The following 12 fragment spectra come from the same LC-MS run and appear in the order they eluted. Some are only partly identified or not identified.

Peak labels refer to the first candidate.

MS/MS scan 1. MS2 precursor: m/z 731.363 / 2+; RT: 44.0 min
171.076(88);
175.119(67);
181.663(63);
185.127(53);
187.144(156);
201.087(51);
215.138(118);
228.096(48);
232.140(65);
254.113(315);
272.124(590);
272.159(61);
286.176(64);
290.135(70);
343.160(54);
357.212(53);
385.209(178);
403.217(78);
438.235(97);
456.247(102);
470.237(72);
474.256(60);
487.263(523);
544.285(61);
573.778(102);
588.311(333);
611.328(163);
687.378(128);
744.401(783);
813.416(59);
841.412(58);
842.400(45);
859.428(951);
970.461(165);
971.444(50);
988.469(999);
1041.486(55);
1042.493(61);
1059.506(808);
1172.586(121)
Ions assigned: 175.119 [y1 +R], 232.140 [y2 +G], 487.263 [y5 +PSA], 588.311 [y6 +T], 687.378 [y7 +V], 744.401 [y8 +G], 859.428 [y9 +N(+0.98)], 988.469 [y10 +E], 1059.506 [y11 +A], 1172.586 [y12 +L], 290.135 [b3 +STT], 403.217 [b4 +L], 474.256 [b5 +A], 470.237 [y5-17], 841.412 [y9-18], 842.400 [y9-17], 970.461 [y10-18], 971.444 [y10-17], 1041.486 [y11-18], 171.076 [b2-18], 272.124 [b3-18], 385.209 [b4-18], 456.247 [b5-18], 185.127 [internal LA], 187.144 [internal TL-28], 201.087 [internal AE], 215.138 [internal TL], 286.176 [internal TLA], 1042.493 [y11-18 isotope]
First choice: STTLAEN(+0.98)GVTPSAGR (secure, 99%)
Species: Mycobacterium tuberculosis

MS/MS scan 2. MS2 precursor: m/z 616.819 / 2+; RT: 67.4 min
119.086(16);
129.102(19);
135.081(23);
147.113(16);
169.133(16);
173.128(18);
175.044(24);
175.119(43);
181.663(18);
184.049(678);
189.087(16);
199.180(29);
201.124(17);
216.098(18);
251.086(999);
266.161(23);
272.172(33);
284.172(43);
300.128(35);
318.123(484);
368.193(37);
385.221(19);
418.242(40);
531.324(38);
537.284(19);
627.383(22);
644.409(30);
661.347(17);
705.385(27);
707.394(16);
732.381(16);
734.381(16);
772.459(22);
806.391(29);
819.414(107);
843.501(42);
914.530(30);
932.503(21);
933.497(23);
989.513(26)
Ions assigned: 147.113 [y1 +K], 284.172 [y2 +H], 661.347 [y5 +FMV], 732.381 [y6 +A], 819.414 [y7 +S], 932.503 [y8 +I], 989.513 [y9 +G], 300.128 [b4], 129.102 [y1-18], 266.161 [y2-18]
First choice: GANGISAFMVHK at M+1 (probable, 90%)
Species: Mycobacterium tuberculosis

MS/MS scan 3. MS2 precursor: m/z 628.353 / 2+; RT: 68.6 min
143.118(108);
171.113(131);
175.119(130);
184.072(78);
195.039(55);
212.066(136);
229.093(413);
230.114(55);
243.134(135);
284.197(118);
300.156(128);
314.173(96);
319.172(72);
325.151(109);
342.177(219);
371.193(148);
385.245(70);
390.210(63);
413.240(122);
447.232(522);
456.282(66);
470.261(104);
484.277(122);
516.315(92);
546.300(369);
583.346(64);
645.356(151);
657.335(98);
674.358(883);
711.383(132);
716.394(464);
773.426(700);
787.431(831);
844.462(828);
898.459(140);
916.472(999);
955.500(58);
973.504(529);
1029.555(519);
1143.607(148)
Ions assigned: nothing assigned
First choice: no reliable match

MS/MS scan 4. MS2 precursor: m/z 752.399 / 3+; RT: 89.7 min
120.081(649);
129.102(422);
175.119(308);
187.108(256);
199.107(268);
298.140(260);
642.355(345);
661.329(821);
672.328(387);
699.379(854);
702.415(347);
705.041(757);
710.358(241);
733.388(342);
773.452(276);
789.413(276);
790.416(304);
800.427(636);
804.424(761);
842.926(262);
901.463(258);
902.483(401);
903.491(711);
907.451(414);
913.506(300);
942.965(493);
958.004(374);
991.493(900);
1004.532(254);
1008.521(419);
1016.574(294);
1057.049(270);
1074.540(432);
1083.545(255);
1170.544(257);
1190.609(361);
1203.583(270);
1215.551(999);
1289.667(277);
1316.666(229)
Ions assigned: 702.415 [y7], 773.452 [y8 +A], 902.483 [y9 +E], 1074.540 [y11 +GD], 1203.583 [y12 +E], 1316.666 [y13 +L], 901.463 [y17^2], 958.004 [y18^2 +L], 1008.521 [y19^2 +T], 1057.049 [y20^2 +P], 705.041 [y20^3], 129.102 [y1-18]
First choice: AAPTLDELKLEGDEATGANIVK (probable, 90%)
Species: Mycobacterium tuberculosis

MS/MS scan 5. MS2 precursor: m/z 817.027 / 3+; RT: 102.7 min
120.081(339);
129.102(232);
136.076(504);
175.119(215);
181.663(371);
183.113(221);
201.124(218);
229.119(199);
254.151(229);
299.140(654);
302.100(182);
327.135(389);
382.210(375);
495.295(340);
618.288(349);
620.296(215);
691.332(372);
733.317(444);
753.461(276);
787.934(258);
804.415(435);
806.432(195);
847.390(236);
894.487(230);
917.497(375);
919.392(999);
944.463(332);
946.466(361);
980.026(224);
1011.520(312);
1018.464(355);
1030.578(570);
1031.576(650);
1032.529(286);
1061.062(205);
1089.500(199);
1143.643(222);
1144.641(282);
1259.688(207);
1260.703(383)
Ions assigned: 175.119 [y1 +R], 618.288 [y5], 733.317 [y6 +D], 919.392 [y7 +W], 1018.464 [y8 +V], 1089.500 [y9 +A], 302.100 [b3 +GDE]
First choice: GDEITDAVMDGPASAVWDEAENR at M+1 (probable, 90%)
Species: Mycobacterium tuberculosis

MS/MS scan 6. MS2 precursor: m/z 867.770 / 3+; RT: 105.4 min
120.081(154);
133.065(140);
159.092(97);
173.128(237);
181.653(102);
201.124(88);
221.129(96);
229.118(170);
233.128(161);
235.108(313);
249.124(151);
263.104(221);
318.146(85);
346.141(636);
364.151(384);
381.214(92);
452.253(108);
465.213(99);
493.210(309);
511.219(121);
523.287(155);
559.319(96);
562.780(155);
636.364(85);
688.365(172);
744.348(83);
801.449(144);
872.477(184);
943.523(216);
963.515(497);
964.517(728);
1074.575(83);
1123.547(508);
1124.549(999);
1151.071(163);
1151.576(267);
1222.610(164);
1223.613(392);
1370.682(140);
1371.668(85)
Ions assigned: 559.319 [y5], 688.365 [y6 +E], 801.449 [y7 +L], 872.477 [y8 +A], 943.523 [y9 +A], 1074.575 [y10 +M], 1371.668 [y13 +EPA], 1151.071 [y21^2], 229.118 [b2 +ID], 201.124 [a2], 1151.576 [y21^2 isotope]
First choice: IDAPYMRPGLDEPAMAALEAEALR at M+1 (probable, 90%)
Species: Mycobacterium tuberculosis

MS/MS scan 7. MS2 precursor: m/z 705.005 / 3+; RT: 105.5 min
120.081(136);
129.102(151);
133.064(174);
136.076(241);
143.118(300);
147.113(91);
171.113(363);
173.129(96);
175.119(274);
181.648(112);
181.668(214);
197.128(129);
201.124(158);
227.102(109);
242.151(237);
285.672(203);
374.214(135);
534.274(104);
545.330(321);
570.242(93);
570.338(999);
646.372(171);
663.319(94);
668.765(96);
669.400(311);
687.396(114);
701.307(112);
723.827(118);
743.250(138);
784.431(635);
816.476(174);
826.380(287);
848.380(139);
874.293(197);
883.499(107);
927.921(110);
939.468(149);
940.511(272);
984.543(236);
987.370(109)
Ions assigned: 175.119 [y1 +R], 534.274 [y4 +MLD], 663.319 [y5 +E], 826.380 [y6 +Y], 939.468 [y7 +I], 201.124 [a2], 136.076 [imm Y]
First choice: EVYPELEGQQIYEMLDR at M+1 (probable, 90%)
Species: Mycobacterium tuberculosis

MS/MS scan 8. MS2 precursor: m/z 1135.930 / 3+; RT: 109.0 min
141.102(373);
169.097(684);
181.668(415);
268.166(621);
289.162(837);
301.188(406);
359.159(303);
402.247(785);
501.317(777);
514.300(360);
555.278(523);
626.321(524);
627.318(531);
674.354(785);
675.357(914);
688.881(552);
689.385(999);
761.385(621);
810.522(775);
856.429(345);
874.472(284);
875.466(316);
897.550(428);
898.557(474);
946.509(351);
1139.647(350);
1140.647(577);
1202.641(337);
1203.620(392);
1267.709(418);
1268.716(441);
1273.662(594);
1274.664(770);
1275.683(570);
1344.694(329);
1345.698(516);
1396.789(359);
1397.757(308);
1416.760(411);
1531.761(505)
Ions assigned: 289.162 [y3 +GGR], 402.247 [y4 +L], 501.317 [y5 +V], 810.522 [y8 +PLV], 897.550 [y9 +S], 1139.647 [y11 +NQ], 1267.709 [y12 +Q], 689.385 [y13-18^2], 268.166 [internal PGI], 898.557 [y9 isotope], 1140.647 [y11 isotope], 1268.716 [y12 isotope]
First choice: VPGVAALTAGPGITNGMSAMAAAQQNQSPLVVLGGR at M+1 (uncertain, 55%)

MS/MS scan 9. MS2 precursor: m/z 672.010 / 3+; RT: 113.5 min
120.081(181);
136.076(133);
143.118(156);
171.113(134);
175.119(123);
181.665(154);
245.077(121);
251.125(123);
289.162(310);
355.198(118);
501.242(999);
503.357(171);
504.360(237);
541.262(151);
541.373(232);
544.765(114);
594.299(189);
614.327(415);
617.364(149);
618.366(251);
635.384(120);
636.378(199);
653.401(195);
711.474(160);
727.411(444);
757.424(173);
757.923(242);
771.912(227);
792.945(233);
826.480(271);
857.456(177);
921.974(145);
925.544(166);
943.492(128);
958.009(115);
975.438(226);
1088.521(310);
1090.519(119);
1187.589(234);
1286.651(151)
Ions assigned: 541.373 [y5], 711.474 [y7 +GL], 771.912 [y14^2], 943.492 [y17^2 +DEV], 120.081 [imm F], 136.076 [imm Y]
First choice: GADEVVAFAEEYGLPIAIK with a sodium ion in place of a proton (+21.982 Da); the site is not settled (uncertain, 40%)

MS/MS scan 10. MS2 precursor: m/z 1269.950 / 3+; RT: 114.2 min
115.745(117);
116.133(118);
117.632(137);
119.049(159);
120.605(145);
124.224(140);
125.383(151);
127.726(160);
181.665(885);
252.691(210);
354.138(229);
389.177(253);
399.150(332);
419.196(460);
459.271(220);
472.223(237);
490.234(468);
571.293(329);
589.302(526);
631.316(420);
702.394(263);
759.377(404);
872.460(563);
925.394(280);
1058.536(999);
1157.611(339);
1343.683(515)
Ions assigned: 459.271 [y4], 631.316 [y6 +GD], 759.377 [y7 +Q], 872.460 [y8 +L], 1058.536 [y9 +W], 1157.611 [y10 +V], 1343.683 [y12 +GE], 419.196 [b3 +SLW(+31.99)], 490.234 [b4 +A], 589.302 [b5 +V], 702.394 [b6 +I], 472.223 [b4-18], 571.293 [b5-18]
First choice: SLW(+31.99)AVIVDPDTGPEAGAELPDGEIGEVWLQGDNVAR (uncertain, 40%)

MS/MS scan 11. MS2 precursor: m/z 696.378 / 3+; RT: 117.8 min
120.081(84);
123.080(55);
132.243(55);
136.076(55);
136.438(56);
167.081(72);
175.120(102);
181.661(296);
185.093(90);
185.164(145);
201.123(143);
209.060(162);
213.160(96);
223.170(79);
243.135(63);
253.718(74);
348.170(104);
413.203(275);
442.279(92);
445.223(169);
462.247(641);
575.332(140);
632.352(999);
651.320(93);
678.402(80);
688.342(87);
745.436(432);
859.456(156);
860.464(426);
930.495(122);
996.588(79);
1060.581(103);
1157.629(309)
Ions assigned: 175.120 [y1 +R], 462.247 [y3 +PW(+3.99)], 575.332 [y4 +I], 632.352 [y5 +G], 745.436 [y6 +I], 860.464 [y7 +D], 1060.581 [y9 +SL], 1157.629 [y10 +P], 213.160 [b2 +VL], 859.456 [b8], 930.495 [b9 +A], 348.170 [y2-17], 445.223 [y3-17], 185.164 [a2], 167.081 [internal PS-18], 185.093 [internal PS], 201.123 [internal SL], 243.135 [internal LE], 413.203 [internal PSLD], 120.081 [imm F]
First choice: VLEFGELAAPSLDIGIPW(+3.99)R (probable, 90%)
Species: Mycobacterium tuberculosis

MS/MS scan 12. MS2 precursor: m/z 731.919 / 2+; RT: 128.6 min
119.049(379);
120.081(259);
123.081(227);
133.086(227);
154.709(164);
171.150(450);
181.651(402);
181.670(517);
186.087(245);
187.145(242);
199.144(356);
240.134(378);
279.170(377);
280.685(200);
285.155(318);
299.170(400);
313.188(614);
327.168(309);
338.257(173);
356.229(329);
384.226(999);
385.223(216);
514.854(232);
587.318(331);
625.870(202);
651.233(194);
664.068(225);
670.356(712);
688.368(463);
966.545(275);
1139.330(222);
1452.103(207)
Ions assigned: 279.170 [y2 +LF], 966.545 [y9], 199.144 [b2 +VV], 313.188 [b3 +N], 384.226 [b4 +A], 171.150 [a2], 356.229 [a4], 240.134 [internal PAA], 285.155 [internal VNA], 299.170 [internal NAI], 327.168 [internal PAAS], 587.318 [internal PAASFL], 120.081 [imm F]
First choice: VVNAIPAASFLTLF (favoured, 80%)

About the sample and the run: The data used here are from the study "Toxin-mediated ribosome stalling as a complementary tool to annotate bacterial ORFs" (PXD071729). Sample species: Mycobacterium tuberculosis H37Rv. Proteins were digested with trypsin. The experiment used Orbitrap Eclipse as its mass spectrometer.